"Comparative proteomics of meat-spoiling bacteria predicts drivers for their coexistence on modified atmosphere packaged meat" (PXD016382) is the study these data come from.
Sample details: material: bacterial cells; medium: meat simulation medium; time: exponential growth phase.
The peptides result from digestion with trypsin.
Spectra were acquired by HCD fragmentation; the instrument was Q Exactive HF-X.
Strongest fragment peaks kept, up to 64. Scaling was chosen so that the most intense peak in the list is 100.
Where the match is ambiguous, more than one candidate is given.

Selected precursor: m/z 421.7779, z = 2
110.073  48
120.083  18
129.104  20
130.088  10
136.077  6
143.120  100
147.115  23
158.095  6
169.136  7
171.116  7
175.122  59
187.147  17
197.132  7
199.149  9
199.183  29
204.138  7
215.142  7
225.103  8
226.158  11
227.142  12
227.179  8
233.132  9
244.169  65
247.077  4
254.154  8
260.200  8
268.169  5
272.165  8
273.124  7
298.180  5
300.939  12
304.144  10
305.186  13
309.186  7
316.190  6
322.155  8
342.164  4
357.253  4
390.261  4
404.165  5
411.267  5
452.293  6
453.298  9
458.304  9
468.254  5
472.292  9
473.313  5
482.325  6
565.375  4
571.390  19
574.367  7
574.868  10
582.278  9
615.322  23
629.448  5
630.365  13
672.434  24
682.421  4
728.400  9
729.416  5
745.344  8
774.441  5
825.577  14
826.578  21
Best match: (+57.02)-LTITIPK (prob. 0.90)
Monoisotopic mass: 841.5273 Da | Error: +16.5 ppm | Explained intensity: 39% | Bonds covered: 6 of 6 | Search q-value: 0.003 | Order not shown by the fragments: none
Marked peaks: y1-H2O (129.104), y1-NH3 (130.088), a1 (143.120), y1 (147.115), b1 (171.116), y2-H2O (226.158), y2-NH3 (227.142), y2 (244.169), b2-H2O (254.154), b2 (272.165), int(TIT-H2O) (298.180), int(TIT) (316.190), y3 (357.253), y4 (458.304), y5 (571.390), y6 (672.434)